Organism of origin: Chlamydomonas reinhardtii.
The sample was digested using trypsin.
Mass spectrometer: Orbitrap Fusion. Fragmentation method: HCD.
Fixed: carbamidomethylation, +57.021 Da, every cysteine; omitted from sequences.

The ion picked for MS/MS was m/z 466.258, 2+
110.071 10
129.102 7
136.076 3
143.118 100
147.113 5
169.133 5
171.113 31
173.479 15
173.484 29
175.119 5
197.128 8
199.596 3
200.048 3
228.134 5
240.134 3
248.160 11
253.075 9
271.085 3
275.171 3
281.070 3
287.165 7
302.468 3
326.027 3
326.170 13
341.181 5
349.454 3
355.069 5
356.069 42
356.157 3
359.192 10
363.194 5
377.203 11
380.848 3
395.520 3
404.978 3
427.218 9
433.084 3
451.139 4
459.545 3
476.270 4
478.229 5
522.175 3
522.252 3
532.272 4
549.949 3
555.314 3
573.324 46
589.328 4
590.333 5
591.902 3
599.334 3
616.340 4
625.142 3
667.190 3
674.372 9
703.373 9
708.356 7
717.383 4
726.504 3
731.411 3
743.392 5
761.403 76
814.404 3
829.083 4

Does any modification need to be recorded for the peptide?
None to report.

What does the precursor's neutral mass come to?
930.501 Da, from (m/z − 1.00728) × 2.

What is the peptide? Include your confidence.
AVSTPVETK - secure

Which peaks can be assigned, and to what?
- y1, 147.11
- y2, 248.16
- y3, 377.20
- y4, 476.27
- y5, 573.32
- y5++, 287.17
- y6, 674.37
- y7, 761.40
- b2, 171.11
- b4, 359.19
- b6, 555.31
- y1-H2O, 129.10
- y7-H2O, 743.39
- b3-H2O, 240.13
- b4-H2O, 341.18
- a2, 143.12
- int PV-CO, 169.13
- int PV, 197.13
- int PVE, 326.17
- int TPVE, 427.22

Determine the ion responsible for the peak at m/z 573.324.
m/z 573.324 = y5; the last 5 residues (PVETK), charge 1+.

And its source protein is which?
Glucose-1-phosphate adenylyltransferase (STA6, Q9LLL6), residues 48 to 56.